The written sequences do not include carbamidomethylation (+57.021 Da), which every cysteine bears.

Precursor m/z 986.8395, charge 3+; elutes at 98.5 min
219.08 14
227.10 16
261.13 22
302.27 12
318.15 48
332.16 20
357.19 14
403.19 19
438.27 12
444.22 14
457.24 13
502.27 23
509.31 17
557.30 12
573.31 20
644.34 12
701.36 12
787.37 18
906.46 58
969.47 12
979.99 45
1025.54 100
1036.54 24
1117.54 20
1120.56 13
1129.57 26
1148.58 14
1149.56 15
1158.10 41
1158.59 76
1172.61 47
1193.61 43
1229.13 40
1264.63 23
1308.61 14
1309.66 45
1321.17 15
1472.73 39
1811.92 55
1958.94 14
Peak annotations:
219.08	internal-AM(ox)
227.10	internal-PE
261.13	internal-M(ox)L
318.15	b3
332.16	internal-AM(ox)L
357.19	internal-GWI
438.27	b5-CH4SO
444.22	y4
502.27	b5
509.31	b6-CH4SO
557.30	y5
573.31	b6
644.34	b7
701.36	b8
787.37	internal-PEIYHF
906.46	y16^2
979.99	y17^2
1025.54	y10
1036.54	y18^2
1120.56	y19-H2O^2
1129.57	y19^2
1149.56	y20-NH3^2
1158.10	y20^2
1172.61	y11
1193.61	y21^2
1229.13	y22^2
1264.63	y23^2
1309.66	y12
1321.17	y24^2
1472.73	y13
1811.92	y16
1958.94	y17
Proposed sequence: VAM(ox)LAAAGWIFPEIYHFPGNTVLGPDR (confidence 99%)
Modifications: oxidation on M3 | Molecular formula: C139H204N34O36S | Intensity explained: 84% | Protein's organism: Ectocarpus siliculosus

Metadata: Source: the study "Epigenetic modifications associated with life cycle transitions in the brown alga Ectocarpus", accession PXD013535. Sample: Ectocarpus siliculosus. Recorded for this sample: strain: Ec32; material: histones from isolated nuclei; extract: acid-extracted histones, SDS-PAGE gel band, protease digest. Protease used: trypsin. Data were collected with HCD fragmentation on Q Exactive HF-X.